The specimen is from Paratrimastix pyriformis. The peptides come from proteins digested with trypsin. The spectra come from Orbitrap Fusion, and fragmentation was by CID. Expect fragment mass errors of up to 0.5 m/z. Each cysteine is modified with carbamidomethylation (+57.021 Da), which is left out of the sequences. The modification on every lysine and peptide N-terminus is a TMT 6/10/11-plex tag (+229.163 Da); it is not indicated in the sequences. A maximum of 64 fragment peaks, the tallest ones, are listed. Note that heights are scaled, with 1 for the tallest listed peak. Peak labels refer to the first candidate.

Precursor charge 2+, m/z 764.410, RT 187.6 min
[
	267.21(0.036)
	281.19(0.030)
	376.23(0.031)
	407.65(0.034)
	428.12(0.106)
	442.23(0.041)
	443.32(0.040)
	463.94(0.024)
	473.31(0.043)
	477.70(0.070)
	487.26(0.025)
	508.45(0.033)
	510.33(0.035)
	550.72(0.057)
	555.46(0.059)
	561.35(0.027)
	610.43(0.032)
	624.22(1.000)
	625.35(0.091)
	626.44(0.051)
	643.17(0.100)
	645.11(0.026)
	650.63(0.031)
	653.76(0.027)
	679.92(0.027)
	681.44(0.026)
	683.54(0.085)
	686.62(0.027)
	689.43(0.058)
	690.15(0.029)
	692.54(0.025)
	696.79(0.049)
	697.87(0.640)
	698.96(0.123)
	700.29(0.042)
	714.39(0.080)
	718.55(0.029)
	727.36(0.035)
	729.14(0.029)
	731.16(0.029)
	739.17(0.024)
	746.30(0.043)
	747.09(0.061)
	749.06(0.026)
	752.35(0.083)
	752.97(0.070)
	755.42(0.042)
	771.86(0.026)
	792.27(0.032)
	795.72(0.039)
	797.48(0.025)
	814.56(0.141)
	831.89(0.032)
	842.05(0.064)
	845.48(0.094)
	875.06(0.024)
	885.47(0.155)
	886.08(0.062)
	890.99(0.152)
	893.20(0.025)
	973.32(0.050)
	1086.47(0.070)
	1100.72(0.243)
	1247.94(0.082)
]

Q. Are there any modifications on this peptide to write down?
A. The answer is no.

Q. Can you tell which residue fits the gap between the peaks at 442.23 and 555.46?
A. The spacing comes out at 113.23. That corresponds to leucine or isoleucine (L/I), residue mass 113.08.

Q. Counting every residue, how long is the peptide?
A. A total of 11 residues.

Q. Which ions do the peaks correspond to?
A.
281.19: y2+ +FD
428.12: y3+ +F
643.17: y5+ +SQ
714.39: y6+ +A
845.48: y7+ +M
973.32: y8+ +Q
1086.47: y9+ +L
442.23: b2+ +LV
555.46: b3+ +L
683.54: b4+ +Q
814.56: b5+ +M
885.47: b6+ +A
1100.72: b8+ +SQ
1247.94: b9+ +F
797.48: b5-NH3+

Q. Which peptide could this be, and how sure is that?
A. LVLQMASQFFD
Est. probability: 99%
Next best: none

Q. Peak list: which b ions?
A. b2, b3, b4, b5, b6, b8 and b9.

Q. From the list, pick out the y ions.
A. y2, y3, y5, y6, y7, y8 and y9.